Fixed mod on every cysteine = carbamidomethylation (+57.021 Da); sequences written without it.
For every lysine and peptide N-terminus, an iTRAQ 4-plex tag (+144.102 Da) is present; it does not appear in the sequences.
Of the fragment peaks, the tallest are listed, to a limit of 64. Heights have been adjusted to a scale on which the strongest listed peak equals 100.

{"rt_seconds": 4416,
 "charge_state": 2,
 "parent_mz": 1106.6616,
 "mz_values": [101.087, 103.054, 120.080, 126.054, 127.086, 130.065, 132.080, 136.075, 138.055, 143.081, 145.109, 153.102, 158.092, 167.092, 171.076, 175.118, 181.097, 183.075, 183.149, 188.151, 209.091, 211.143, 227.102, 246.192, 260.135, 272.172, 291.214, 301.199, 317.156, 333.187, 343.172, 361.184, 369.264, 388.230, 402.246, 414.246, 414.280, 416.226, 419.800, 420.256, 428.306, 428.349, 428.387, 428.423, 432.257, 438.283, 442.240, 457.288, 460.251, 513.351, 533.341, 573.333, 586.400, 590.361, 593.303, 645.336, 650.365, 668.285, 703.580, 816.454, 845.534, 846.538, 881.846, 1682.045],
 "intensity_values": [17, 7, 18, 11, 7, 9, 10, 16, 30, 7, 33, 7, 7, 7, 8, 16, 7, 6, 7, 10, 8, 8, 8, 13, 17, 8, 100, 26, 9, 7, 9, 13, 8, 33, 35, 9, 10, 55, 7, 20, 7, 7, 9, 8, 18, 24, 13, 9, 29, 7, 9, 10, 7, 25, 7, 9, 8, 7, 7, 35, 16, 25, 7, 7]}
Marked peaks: 145.11 cleaved tag; 260.14 b1; 291.21 y1; 333.19 a2; 343.17 b2-H2O; 361.18 b2; 402.25 y2-H2O; 420.26 y2; 432.26 a3; 442.24 b3-H2O; 460.25 b3; 533.34 y3; 573.33 b4; 586.40 TVIK internal; 590.36 y4; 816.45 y6; 845.53 b5
Leading candidate: DTVIKPLLVEPEGLEK [0.99]
Calculated monoisotopic mass: 2211.3092 Da
Precursor error: -0.2 ppm
Intensity explained: 42%
Cleavages seen: 10 of 15
Source protein: Alpha-2-macroglobulin (A2M, P01023)
Position in protein: 897-912
Residues the ladder does not order: P6-E10, P11-E12

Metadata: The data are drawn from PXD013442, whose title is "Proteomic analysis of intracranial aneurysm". Sample species: Homo sapiens. Sample conditions: material: brain vessel tissue; groups in itraq mix: control and three intracranial aneurysm subgroups (pooled). The proteins were cleaved with trypsin. How were the spectra acquired? On LTQ Orbitrap, using HCD.